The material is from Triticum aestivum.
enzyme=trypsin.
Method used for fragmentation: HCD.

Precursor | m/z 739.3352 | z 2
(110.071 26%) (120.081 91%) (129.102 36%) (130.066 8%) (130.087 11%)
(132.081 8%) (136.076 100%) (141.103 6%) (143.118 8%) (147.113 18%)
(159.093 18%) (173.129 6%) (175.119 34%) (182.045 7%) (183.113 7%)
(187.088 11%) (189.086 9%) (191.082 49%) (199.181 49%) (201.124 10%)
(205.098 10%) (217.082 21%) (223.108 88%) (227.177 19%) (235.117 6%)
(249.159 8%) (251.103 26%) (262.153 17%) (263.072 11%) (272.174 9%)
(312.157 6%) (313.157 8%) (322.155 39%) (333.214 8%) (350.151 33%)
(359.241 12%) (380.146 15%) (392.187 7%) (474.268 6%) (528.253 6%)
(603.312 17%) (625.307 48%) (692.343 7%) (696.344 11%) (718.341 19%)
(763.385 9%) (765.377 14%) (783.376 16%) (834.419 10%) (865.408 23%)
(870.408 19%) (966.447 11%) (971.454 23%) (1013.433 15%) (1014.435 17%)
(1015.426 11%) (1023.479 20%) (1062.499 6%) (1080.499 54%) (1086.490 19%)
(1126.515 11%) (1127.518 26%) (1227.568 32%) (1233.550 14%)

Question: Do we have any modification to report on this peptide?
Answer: Nope.

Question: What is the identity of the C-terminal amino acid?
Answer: Arginine, i.e. R.

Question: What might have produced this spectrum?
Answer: SYFGGTFDEDAIR (0.99)

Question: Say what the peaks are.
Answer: 136.076 (imm. Y); 120.081 (imm. F); 223.108 (a2); 1080.499 (y10); 175.119 (y1); 1227.568 (y11); 251.103 (b2); 865.408 (y7); 1023.479 (y9); 718.341 (y6); 603.312 (y5); 359.241 (y3); 966.447 (y8); 205.098 (internal FG); 474.268 (y4)

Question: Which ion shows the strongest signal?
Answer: The ion observed at m/z 136.076 is imm. Y. It represents the immonium ion of tyrosine.

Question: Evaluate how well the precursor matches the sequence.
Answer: Using the theoretical m/z of 739.3333, one obtains an error of +2.5 ppm.

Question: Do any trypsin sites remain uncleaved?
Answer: Zero.

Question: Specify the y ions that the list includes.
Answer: y1, y3, y4, y5, y6, y7, y8, y9, y10 and y11.